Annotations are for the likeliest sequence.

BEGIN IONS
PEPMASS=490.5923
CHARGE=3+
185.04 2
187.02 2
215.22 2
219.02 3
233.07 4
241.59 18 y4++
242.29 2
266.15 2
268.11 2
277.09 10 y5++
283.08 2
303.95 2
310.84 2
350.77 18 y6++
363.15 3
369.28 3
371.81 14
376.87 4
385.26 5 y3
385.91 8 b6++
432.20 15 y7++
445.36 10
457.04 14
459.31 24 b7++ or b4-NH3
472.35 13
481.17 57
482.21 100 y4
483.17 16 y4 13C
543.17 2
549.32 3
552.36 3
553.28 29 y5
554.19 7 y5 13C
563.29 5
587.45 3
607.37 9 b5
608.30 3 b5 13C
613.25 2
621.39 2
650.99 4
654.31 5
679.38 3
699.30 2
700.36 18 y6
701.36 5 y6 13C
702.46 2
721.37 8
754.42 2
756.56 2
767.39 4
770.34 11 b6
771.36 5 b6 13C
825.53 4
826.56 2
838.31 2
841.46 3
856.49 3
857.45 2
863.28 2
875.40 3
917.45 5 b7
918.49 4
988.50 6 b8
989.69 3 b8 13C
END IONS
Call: IK[Label:2H(4)]ETMYFAPSM[Oxidation]K[Label:2H(4)] 99%
PTMs: a SILAC label on K2, oxidation on M11 and a SILAC label on K12
Chemical formula: C66H96[2H]8N14O19S2
Calculated mass: 1468.7546 Da
Precursor error: +0.3 ppm
Matched intensity: 59%
Cleavages seen: 5 of 11
Protein: H/ACA ribonucleoprotein complex non-core subunit NAF1 (NAF1, Q96HR8)
Protein positions: 269-280
Organism: Homo sapiens
Neutral mass: 1468.755 Da

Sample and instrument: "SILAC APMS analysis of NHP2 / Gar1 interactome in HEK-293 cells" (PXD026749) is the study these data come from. In terms of species, the sample is from Homo sapiens. Protease used: trypsin. Acquisition instrument: LTQ Orbitrap Elite. Low-resolution MS/MS; allow 0.5 m/z on fragment masses.